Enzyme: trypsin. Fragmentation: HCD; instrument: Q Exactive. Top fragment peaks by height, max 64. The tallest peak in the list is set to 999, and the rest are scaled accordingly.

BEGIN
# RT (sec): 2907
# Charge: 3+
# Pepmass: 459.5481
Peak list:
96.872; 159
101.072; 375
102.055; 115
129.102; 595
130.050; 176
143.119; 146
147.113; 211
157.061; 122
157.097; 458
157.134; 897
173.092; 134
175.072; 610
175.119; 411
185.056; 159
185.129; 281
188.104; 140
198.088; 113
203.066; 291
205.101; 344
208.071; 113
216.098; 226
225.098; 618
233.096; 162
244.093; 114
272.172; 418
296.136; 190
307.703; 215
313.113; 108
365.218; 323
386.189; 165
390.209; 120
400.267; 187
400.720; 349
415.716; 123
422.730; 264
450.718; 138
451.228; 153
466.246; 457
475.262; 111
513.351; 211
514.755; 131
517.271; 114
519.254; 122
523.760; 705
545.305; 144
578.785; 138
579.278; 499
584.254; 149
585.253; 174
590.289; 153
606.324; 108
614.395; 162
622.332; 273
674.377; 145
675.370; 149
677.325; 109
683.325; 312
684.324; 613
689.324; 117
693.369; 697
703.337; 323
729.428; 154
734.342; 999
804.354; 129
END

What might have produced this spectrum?
DSQDSDN[Deamidated]TIKPR (prob. 99%)

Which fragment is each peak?
y1 +R 175.119, y2 +P 272.172, y3 +K 400.267, y4 +I 513.351, y5 +T 614.395, y5 2+ 307.703, y6 +N[Deamidated] 729.428, y6 2+ 365.218, y7 2+ +D 422.730, y8 2+ +S 466.246, y9 2+ +D 523.760, b2 +DS 203.066, y9-H2O 2+ 514.755, y10-H2O 2+ 578.785, y10-NH3 2+ 579.278, b2-H2O 185.056, b3-H2O 313.113, a2 175.072, Q immonium 101.072

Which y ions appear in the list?
y1, y2, y3, y4, y5, y6, y7, y8 and y9.

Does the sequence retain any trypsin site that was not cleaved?
Missed cleavages: none.